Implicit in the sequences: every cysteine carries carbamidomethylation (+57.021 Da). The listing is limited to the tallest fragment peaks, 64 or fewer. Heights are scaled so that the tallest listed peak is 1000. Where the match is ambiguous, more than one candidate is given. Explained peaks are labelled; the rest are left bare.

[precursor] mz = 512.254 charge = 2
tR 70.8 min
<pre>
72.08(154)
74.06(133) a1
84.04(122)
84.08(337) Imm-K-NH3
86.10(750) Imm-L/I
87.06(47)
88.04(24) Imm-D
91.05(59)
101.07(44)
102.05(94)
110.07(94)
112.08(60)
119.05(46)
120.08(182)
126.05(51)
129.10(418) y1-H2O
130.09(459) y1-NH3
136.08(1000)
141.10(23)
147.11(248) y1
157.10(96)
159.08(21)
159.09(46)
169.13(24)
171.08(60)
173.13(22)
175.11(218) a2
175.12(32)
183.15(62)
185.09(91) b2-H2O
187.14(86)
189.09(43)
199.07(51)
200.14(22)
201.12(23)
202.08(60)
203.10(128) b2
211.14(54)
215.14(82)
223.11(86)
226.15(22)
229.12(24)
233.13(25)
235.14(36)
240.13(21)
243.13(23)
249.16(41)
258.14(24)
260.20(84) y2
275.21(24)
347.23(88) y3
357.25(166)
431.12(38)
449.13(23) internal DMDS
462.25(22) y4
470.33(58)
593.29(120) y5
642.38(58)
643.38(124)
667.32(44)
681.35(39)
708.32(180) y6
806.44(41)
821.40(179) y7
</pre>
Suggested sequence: TTLDMDSLK
Assignment confidence: 99%
PTMs: none | Calculated monoisotopic mass: 1022.4954 Da | Neutral mass: 1022.493 Da

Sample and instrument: Taxonomy: Mytilus edulis. Sample details: material: digestive gland mitochondria; extract: phosphoprotein enrichment; treatment: hypoxia-reoxygenation (10 min anoxia, 15 min reoxygenation). Proteins were cut into peptides with trypsin. MS instrument: Q Exactive.